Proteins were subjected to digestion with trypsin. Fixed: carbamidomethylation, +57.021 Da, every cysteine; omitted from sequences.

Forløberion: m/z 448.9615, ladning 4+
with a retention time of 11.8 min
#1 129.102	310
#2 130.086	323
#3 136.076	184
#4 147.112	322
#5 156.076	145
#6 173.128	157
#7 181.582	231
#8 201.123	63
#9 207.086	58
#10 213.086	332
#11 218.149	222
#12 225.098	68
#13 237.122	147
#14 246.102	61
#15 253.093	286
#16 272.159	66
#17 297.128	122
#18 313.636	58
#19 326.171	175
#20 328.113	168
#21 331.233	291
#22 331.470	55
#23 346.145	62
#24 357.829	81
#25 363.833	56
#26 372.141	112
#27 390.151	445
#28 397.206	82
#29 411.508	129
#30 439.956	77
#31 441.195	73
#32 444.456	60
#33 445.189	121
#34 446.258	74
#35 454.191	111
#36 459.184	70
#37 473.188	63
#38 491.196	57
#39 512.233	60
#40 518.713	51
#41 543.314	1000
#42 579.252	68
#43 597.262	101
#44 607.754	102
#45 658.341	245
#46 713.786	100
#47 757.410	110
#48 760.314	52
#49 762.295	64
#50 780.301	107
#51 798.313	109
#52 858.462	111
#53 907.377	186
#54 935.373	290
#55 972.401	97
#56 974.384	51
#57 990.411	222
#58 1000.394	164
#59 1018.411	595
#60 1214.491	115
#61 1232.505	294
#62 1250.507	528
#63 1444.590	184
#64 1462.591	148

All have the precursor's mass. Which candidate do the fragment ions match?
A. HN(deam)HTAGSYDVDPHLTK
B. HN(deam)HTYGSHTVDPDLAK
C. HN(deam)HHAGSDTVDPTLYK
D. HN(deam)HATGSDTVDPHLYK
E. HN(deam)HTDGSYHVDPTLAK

The peptide is HN(deam)HTYGSHTVDPDLAK (B).

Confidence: 0.98
Interpreted peaks: y1 at 147.112, y2 at 218.149, y3 at 331.233, y4 at 446.258, y5 at 543.314, y5(2+) at 272.159, y6 at 658.341, y7 at 757.410, y8 at 858.462, b2 at 253.093, b3 at 390.151, b4 at 491.196, b4(2+) at 246.102, b7 at 798.313, b8 at 935.373, b9(2+) at 518.713, b9(3+) at 346.145, b11 at 1250.507, b13 at 1462.591, y1-H2O at 129.102, y1-NH3 at 130.086, y2-NH3 at 201.123, b3-H2O at 372.141, b4-H2O at 473.188, b7-H2O at 780.301, b8-H2O(2+) at 459.184, b9-H2O at 1018.411, b11-H2O at 1232.505, b13-H2O at 1444.590, a2 at 225.098, a8 at 907.377, precursor-H2O(4+) at 444.456, DP internal at 213.086, PDL internal at 326.171, DPD internal at 328.113, PDLA internal at 397.206, DPDL internal at 441.195, Y immonium at 136.076